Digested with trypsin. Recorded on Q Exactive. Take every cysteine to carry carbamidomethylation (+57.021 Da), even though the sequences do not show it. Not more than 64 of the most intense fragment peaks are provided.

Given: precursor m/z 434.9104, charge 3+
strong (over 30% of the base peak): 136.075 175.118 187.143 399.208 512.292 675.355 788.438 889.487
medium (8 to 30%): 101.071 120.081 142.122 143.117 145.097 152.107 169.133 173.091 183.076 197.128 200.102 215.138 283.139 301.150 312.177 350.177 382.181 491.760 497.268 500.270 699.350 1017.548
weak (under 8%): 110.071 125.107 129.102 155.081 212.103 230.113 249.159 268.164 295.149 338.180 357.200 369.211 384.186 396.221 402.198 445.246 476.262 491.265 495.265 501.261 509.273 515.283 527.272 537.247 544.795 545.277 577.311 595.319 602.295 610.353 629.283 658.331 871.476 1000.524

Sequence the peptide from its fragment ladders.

The 3+ precursor at m/z 434.9104 corresponds to a neutral mass of 1301.709 Da.

Here is the y series, read from the C-terminus and starting from water plus a proton (19.018):
y1 175.118: +156.100 = R
y2 312.177: +137.059 = H
y3 399.208: +87.031 = S
y4 512.292: +113.084 = L/I
y5 675.355: +163.063 = Y
y6 788.438: +113.083 = L/I
y7 889.487: +101.049 = T
y8 1017.548: +128.061 = Q
MH+ minus the last y ion: 285.17 = a gap of unknown composition

From the N-terminus, the b series, with one proton (1.007) as its origin:
b2 215.138: +214.131 = perhaps L/I + T (order unknown)
b? 515.283: +300.145 = a gap of unknown composition

b 215.138 plus y 1017.548 differs from the neutral mass plus two protons by 71.04 = A

Combined: <214.131>AQTLYLSHR. These steps give only the mass of each gap. Each L may be isoleucine.

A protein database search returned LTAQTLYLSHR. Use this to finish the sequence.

214.131: LT, 214.132 by calculation
Peptide mass: 1301.709 Da (calculated).

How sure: secure, 99%
Fragment assignments: 101.07 -> Imm-Q | 110.07 -> Imm-H | 136.08 -> Imm-Y | 145.10 -> internal TA-CO | 155.08 -> internal TA-H2O | 173.09 -> internal TA | 175.12 -> y1+ | 187.14 -> a2+ | 197.13 -> b2-H2O+ | 200.10 -> internal AQ | 212.10 -> internal QT-H2O | 215.14 -> b2+ | 230.11 -> internal QT | 268.16 -> b3-H2O+ | 283.14 -> internal TAQ-H2O | 295.15 -> y2-NH3+ | 301.15 -> internal TAQ | 312.18 -> y2+ | 338.18 -> y5++ | 382.18 -> y3-NH3+ | 396.22 -> b4-H2O+ | 399.21 -> y3+ | 402.20 -> internal TAQT | 445.25 -> y7++ | 495.27 -> y4-NH3+ | 497.27 -> b5-H2O+ | 500.27 -> y8-H2O++ | 509.27 -> y8++ | 512.29 -> y4+ | 515.28 -> b5+ | 544.80 -> y9++ | 595.32 -> y10++ | 610.35 -> b6-H2O+ | 658.33 -> y5-NH3+ | 675.36 -> y5+ | 788.44 -> y6+ | 871.48 -> y7-H2O+ | 889.49 -> y7+ | 1000.52 -> y8-NH3+ | 1017.55 -> y8+